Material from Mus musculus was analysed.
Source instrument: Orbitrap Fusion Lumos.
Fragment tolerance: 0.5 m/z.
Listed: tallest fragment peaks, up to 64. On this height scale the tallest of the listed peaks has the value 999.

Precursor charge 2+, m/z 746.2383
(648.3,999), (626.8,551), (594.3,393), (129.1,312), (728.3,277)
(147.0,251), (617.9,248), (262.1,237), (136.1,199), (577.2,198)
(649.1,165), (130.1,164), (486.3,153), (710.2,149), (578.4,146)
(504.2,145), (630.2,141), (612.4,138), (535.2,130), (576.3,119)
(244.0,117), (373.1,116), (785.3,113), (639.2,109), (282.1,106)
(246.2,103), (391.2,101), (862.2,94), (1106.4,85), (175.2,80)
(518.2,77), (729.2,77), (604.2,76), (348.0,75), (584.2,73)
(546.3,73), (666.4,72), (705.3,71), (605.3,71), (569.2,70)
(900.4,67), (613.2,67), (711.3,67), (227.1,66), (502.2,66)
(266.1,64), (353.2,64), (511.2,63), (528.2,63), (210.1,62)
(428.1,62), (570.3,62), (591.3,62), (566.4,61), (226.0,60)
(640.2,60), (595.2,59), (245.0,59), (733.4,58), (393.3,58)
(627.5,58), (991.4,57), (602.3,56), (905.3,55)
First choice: AS[Phospho]S[Phospho]DADHGAEEDK (0.99)
Theoretical neutral mass: 1490.4600 Da
Protein match: Protein Aster-A (Gramd1a, Q8VEF1)
Protein positions: 285-297
Measured neutral mass: 1490.462 Da
Fragment annotation: 147.0 y1 | 262.1 y2 | 391.2 y3 | 591.3 y5 | 648.3 y6 | 785.3 y7 | 393.3 y7++ | 900.4 y8 | 486.3 y9++ | 129.1 y1-H2O | 244.0 y2-H2O | 373.1 y3-H2O | 630.2 y6-H2O | 649.1 y6 M+1